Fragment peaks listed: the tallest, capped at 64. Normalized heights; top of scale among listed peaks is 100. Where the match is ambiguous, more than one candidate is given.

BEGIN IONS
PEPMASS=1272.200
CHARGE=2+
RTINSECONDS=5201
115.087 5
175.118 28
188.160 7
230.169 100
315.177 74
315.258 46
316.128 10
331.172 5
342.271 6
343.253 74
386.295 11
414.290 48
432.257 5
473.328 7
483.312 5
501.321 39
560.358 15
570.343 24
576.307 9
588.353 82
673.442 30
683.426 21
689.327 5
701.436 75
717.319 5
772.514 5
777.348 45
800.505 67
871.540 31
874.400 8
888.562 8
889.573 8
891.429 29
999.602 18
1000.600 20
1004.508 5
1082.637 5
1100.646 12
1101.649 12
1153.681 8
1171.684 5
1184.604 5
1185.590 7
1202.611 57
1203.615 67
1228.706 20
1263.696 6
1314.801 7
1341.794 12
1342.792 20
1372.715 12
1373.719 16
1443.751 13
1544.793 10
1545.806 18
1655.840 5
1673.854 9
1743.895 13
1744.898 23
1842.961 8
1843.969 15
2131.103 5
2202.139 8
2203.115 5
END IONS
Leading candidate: [TMT6plex]-IASSIVAQTAGIPTLPW[Dioxidation]SGSGLR
Match confidence: 0.90
Other contenders: -
Formula: C110[13C]4H188N29[15N]O35; Matched intensity: 87%; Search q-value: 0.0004; Residues the ladder does not order: P13-T14, P16-W17, S18-G19, S20-L22
Peak assignments: 230.169 whole tag, 588.353 b4, 701.436 b5, 343.253 b1, 800.505 b6, 1203.615 y11 iso1, 1202.611 y11, 414.290 b2, 315.258 a1, 777.348 y7-17, 501.321 b3, 871.540 b7, 673.442 a5, 891.429 y8, 175.118 y1, 570.343 b4-18, 1744.898 y17 iso1, 683.426 b5-18, 1228.706 b11, 1000.600 b8 iso1, 999.602 b8, 1545.806 y15 iso1, 1373.719 y13 iso1, 560.358 a4, 1843.969 y18 iso1, 1443.751 y14, 1743.895 y17, 1372.715 y13, 1101.649 b9 iso1, 1341.794 b12, 1100.646 b9, 386.295 a2, 316.128 internal PW[Dioxidation], 1544.793 y15, 576.307 y6, 1842.961 y18, 874.400 y8-17, 1153.681 b10-18, 473.328 a3, 1185.590 y11-17, 1263.696 prec-17(2+), 772.514 a6, 1655.840 y16-17, 483.312 b3-18, 1184.604 y11-18, 432.257 y4, 1082.637 b9-18, 1171.684 b10, 1004.508 y9

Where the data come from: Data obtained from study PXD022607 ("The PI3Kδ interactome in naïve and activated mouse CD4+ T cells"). This sample is of Mus musculus origin. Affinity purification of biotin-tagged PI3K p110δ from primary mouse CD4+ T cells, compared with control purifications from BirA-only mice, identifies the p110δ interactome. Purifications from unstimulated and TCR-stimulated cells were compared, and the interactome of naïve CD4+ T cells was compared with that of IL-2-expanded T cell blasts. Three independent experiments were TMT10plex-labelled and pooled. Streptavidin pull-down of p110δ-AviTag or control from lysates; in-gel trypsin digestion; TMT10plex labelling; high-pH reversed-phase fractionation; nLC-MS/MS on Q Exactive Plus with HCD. Sample conditions: material: CD4+ T cell blasts; extract: streptavidin affinity purification; mixed: p110δ-AviTag vs control pull-down, unstimulated vs TCR-stimulated. Digestion was done with trypsin. How were the spectra acquired? On Q Exactive Plus, using HCD.